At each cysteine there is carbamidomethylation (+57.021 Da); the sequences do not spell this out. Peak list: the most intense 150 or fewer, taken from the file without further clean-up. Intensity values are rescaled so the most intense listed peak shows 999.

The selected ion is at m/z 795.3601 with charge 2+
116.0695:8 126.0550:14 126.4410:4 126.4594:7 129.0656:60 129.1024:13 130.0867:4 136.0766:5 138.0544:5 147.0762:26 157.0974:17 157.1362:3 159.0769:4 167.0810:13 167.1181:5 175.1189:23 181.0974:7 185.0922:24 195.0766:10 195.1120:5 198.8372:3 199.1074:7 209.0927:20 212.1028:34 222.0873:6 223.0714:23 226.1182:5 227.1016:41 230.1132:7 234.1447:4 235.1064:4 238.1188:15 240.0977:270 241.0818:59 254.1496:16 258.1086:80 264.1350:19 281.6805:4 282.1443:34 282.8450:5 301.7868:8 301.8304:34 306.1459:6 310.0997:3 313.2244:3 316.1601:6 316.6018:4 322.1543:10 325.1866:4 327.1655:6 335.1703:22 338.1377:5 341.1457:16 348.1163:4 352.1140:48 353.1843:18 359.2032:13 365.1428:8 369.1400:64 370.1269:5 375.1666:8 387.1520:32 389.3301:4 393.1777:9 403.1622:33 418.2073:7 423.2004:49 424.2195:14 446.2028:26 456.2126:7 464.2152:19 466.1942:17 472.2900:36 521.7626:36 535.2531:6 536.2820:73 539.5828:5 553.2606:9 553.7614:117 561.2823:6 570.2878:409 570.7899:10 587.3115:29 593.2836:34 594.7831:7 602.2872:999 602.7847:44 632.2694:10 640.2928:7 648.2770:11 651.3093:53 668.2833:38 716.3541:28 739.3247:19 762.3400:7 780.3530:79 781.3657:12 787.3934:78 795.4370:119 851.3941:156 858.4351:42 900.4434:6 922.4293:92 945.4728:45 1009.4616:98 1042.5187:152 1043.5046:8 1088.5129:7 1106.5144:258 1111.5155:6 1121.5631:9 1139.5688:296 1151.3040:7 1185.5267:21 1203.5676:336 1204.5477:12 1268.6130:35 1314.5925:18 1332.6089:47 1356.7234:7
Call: EQEPPSAAEDITM(+15.99)R
Confidence: 0.99
PTMs: oxidation on M13
Elemental formula: C64H104N18O27S
Precursor mass error: +1.1 ppm
Cleavages seen: 12 of 13
Protein: Uncharacterized protein (SMACR_06020, A0A8S8ZFK3)
Measured neutral mass: 1588.706 Da
Residues whose order the peaks leave open: E1-Q2
Annotation: 175.1189 is y1 | 322.1543 is y2 | 423.2004 is y3 | 536.2820 is y4 | 651.3093 is y5 | 780.3530 is y6 | 851.3941 is y7 | 922.4293 is y8 | 1009.4616 is y9 | 1106.5144 is y10 | 553.7614 is y10(2+) | 1203.5676 is y11 | 602.2872 is y11(2+) | 1332.6089 is y12 | 258.1086 is b2 | 387.1520 is b3 | 668.2833 is b6 | 739.3247 is b7 | 359.2032 is y3-CH4SO | 472.2900 is y4-CH4SO | 587.3115 is y5-CH4SO | 716.3541 is y6-CH4SO | 762.3400 is y6-H2O | 787.3934 is y7-CH4SO | 858.4351 is y8-CH4SO | 1042.5187 is y10-CH4SO | 1088.5129 is y10-H2O | 521.7626 is y10-CH4SO(2+) | 1139.5688 is y11-CH4SO | 570.2878 is y11-CH4SO(2+) | 593.2836 is y11-H2O(2+) | 1268.6130 is y12-CH4SO | 1314.5925 is y12-H2O | 240.0977 is b2-H2O | 241.0818 is b2-NH3 | 369.1400 is b3-H2O | 370.1269 is b3-NH3 | 466.1942 is b4-H2O | 230.1132 is a2 | 640.2928 is a6 | 157.0974 is internal PS-CO | 159.0769 is internal SA | 167.0810 is internal PS-H2O | 167.1181 is internal PP-CO | 185.0922 is internal PS | 195.1120 is internal PP | 199.1074 is internal EP-CO | 209.0927 is internal EP-H2O | 227.1016 is internal EP | 264.1350 is internal PPS-H2O | 282.1443 is internal PPS | 327.1655 is internal PSAA | 353.1843 is internal PPSA | 424.2195 is internal PPSAA | 553.2606 is internal PPSAAE | 570.7899 is y11-CH4SO(2+) M+1 | 602.7847 is y11(2+) M+1

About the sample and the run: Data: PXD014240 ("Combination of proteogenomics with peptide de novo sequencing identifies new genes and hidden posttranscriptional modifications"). The sample was sourced from Sordaria macrospora. Conditions of this sample: strain: R19027 (wild type); genotype: wild type; genome: PRJNA391581; material: mycelium; time: 7 days; medium: BMM liquid medium; method: trypsin digestion, pH 8. Proteins were cut into peptides with trypsin.